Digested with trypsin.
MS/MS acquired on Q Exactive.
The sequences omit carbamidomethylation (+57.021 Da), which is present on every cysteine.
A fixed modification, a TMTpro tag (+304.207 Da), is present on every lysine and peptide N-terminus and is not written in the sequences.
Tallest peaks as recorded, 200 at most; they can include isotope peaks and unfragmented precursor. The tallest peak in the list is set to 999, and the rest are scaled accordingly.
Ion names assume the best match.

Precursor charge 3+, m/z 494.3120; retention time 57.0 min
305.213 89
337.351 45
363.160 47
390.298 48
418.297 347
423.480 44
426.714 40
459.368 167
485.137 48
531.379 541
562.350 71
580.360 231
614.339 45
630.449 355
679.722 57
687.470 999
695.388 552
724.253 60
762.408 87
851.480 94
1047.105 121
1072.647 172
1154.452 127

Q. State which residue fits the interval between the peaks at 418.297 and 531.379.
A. The interval measures 113.082 and matches leucine or isoleucine (L/I), residue mass 113.084.

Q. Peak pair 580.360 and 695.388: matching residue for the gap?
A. Observed 115.028, residue mass 115.027, matched to aspartate (D).

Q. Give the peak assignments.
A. 305.213 whole tag; 390.298 a1; 418.297 b1; 531.379 b2; 562.350 y2-H2O; 580.360 y2; 630.449 b3; 687.470 b4; 695.388 y3; 851.480 y5

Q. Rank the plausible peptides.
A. LLVGVDEK
Match confidence: 99%